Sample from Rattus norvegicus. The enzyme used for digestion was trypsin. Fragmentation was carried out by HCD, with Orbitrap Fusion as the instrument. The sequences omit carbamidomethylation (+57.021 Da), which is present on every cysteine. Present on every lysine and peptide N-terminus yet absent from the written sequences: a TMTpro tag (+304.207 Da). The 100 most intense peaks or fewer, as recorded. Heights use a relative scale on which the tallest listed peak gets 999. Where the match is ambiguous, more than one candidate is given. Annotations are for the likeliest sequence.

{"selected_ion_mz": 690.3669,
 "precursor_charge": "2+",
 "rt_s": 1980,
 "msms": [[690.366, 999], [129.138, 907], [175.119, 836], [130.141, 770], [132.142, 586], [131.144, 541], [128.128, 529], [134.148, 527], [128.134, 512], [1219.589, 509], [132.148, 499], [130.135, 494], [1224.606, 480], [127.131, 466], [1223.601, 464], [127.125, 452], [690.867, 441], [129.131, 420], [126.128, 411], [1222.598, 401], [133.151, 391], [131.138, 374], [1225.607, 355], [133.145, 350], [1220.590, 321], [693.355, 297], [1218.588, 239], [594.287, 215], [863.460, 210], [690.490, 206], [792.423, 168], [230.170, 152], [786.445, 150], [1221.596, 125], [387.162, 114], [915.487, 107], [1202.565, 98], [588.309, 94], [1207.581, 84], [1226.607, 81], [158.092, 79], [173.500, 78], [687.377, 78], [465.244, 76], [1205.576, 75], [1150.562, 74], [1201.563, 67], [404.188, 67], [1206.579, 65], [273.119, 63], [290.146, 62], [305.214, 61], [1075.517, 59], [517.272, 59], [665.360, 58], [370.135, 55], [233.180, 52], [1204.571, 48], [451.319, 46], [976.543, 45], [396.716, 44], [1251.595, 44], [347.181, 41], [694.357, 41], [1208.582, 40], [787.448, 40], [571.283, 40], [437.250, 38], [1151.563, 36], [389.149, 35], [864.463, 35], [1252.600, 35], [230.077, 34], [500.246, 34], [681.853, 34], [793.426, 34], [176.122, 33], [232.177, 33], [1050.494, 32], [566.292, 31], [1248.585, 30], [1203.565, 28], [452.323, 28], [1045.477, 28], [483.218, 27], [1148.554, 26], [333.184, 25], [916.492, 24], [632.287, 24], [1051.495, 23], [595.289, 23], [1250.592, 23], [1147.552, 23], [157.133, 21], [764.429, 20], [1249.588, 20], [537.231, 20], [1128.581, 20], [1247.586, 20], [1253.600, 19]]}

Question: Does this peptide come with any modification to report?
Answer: None to report.

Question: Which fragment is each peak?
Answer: 126.128 is tag reporter, 127.125 is tag reporter, 127.131 is tag reporter, 128.128 is tag reporter, 128.134 is tag reporter, 129.131 is tag reporter, 129.138 is tag reporter, 130.135 is tag reporter, 130.141 is tag reporter, 131.138 is tag reporter, 131.144 is tag reporter, 132.142 is tag reporter, 132.148 is tag reporter, 133.145 is tag reporter, 133.151 is tag reporter, 134.148 is tag reporter, 158.092 is y1-NH3, 175.119 is y1, 176.122 is y1 isotope, 230.077 is internal ND, 273.119 is y2-NH3, 290.146 is y2, 305.214 is cleaved tag, 387.162 is y3-NH3, 404.188 is y3, 437.250 is a1, 465.244 is b1, 500.246 is y4-NH3, 517.272 is y4, 566.292 is a2, 571.283 is y5-NH3, 588.309 is y5, 594.287 is b2, 595.289 is b2 isotope, 665.360 is a3, 681.853 is precursor-NH3²⁺, 687.377 is y6, 690.366 is precursor²⁺, 690.867 is precursor²⁺ isotope, 693.355 is b3, 694.357 is b3 isotope, 764.429 is a4, 786.445 is y7, 787.448 is y7 isotope, 792.423 is b4, 793.426 is b4 isotope, 863.460 is b5, 864.463 is b5 isotope, 915.487 is y8, 916.492 is y8 isotope, 976.543 is b6

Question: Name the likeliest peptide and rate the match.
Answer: CEVVALNDR
Probability correct: 99%

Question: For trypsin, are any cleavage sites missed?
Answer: Missed sites: 0.

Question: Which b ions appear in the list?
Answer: b1, b2, b3, b4, b5 and b6.

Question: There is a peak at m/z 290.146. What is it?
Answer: The signal at m/z 290.146 corresponds to y2, namely the last 2 residues (DR), charge 1+.

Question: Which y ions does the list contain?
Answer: y1, y2, y3, y4, y5, y6, y7 and y8.